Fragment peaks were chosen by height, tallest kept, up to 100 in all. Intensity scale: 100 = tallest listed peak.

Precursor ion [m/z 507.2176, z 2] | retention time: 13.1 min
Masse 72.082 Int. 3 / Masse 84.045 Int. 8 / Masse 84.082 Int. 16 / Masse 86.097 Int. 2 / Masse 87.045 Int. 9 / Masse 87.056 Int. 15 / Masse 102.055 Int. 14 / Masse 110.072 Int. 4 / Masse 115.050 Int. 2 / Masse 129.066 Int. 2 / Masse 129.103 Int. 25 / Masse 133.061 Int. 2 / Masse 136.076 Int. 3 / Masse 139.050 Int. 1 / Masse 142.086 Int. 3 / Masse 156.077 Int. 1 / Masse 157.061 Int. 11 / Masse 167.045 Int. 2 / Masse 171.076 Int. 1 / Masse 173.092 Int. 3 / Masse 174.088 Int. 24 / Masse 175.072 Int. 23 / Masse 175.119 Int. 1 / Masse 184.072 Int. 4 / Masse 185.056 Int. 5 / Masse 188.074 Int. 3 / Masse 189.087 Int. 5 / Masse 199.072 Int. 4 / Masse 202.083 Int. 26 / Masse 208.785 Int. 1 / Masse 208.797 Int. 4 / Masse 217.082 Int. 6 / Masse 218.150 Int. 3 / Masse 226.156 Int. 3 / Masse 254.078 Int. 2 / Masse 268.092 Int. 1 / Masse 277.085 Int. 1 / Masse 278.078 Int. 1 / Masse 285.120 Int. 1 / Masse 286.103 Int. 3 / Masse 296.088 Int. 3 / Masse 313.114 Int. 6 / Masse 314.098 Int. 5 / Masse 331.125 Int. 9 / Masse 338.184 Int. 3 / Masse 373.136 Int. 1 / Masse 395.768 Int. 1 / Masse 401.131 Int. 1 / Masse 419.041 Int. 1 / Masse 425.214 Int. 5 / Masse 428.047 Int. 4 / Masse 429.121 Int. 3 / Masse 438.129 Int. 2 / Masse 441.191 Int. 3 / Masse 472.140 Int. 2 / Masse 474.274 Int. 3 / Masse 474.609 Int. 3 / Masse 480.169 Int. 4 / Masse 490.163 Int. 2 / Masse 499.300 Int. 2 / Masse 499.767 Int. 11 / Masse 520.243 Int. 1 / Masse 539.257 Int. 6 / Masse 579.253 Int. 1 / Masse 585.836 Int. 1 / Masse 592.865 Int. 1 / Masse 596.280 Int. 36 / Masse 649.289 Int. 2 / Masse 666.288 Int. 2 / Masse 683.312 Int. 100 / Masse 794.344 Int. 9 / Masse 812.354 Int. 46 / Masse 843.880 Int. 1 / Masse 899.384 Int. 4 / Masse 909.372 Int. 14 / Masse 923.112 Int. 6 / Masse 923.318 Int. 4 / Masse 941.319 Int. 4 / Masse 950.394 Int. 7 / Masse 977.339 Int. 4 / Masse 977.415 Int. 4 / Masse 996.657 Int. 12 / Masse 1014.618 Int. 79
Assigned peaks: 338.18: y2 +RY | 425.21: y3 +S | 539.26: y4 +N | 596.28: y5 +G | 683.31: y6 +S | 812.35: y7 +E | 899.38: y8 +S | 202.08: b2 +NS | 331.13: b3 +E | 579.25: y5-NH3 | 666.29: y6-NH3 | 794.34: y7-H2O | 441.19: y8-H2O++ | 184.07: b2-H2O | 185.06: b2-NH3 | 313.11: b3-H2O | 314.10: b3-NH3 | 401.13: b4-NH3 | 87.06: a1 | 174.09: a2 | 189.09: SE-CO internal | 199.07: SE-H2O internal | 217.08: SE internal | 84.05: imm(E-H2O) | 102.06: imm(E) | 136.08: imm(Y)
Call: NSESGNSRY
Match probability: 0.99
PTMs: none
Molecular formula: C39H60N14O18
Calculated monoisotopic mass: 1012.4210 Da
Matched intensity: 53%
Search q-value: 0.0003
Source protein: SH2 domain-containing adapter protein E (SHE, Q5VZ18)
Protein's organism: Homo sapiens
Stretches of unproven order: R8-Y9

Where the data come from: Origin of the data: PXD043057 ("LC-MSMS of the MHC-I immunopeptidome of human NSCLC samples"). The biological source of the sample is Homo sapiens. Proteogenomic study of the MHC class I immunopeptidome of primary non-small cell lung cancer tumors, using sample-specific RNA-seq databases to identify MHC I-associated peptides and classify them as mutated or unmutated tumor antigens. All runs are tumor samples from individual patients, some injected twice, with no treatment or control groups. The sample: material: lung tumor tissue; clinical group: non-small cell lung carcinoma; extract: MHC class I immunoprecipitation (W6/32), eluted peptides. Enzyme field: none; sample not digested. The peptides were measured on orbitrap.